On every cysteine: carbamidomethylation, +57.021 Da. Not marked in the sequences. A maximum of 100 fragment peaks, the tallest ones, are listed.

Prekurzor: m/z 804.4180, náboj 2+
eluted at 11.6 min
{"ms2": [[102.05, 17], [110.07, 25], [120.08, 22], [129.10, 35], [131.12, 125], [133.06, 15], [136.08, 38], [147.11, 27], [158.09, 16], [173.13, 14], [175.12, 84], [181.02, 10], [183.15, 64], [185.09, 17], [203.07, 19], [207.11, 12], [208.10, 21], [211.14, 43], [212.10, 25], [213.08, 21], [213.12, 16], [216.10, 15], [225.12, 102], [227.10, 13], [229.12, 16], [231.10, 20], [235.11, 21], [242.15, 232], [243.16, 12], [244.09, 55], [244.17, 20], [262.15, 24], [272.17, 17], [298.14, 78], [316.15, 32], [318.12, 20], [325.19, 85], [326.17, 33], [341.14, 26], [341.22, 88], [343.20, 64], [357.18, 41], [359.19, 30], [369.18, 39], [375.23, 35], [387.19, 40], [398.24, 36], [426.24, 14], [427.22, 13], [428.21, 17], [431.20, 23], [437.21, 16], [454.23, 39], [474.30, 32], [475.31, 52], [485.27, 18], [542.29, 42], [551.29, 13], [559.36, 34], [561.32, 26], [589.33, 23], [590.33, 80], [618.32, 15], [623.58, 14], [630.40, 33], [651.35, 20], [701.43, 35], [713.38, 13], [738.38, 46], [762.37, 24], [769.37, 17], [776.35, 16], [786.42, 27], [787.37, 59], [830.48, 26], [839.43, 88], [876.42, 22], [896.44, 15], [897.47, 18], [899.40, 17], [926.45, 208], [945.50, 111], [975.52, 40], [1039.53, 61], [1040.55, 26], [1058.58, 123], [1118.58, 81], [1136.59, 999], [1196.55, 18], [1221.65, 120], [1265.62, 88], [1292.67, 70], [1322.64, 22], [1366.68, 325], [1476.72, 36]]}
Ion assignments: 175.12 y1, 262.15 y2, 375.23 y3, 651.35 y5, 738.38 y6, 839.43 y7, 926.45 y8, 1136.59 y10, 1366.68 y12, 242.15 b2, 343.20 b3, 158.09 y1-NH3, 1118.58 y10-H2O, 1476.72 y13-H2O, 225.12 b2-NH3, 325.19 b3-H2O, 326.17 b3-NH3, 454.23 b4-H2O, 183.15 int. PL-CO, 211.14 int. PL, 213.08 int. TE-H2O, 227.10 int. EP, 231.10 int. TE, 235.11 int. SF, 427.22 int. EPLS, 102.05 immonium E, 120.08 immonium F
Ranking:
#1 LQTEPLSTSFEISR: 99%
Mods: none
Chemical formula: C70H114N18O25
Theoretical neutral mass: 1606.8203 Da
Precursor error: +0.7 ppm
Matched intensity: 54%
Cleavages seen: 10 of 13
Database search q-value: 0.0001
Neutral mass: 1606.821 Da
Residues the ladder does not order: L1-Q2, P5-L6, F10-E11

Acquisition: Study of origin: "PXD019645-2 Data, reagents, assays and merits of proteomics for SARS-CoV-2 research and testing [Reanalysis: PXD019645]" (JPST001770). Digestion: trypsin. What were the spectra measured on? Orbitrap Fusion Lumos.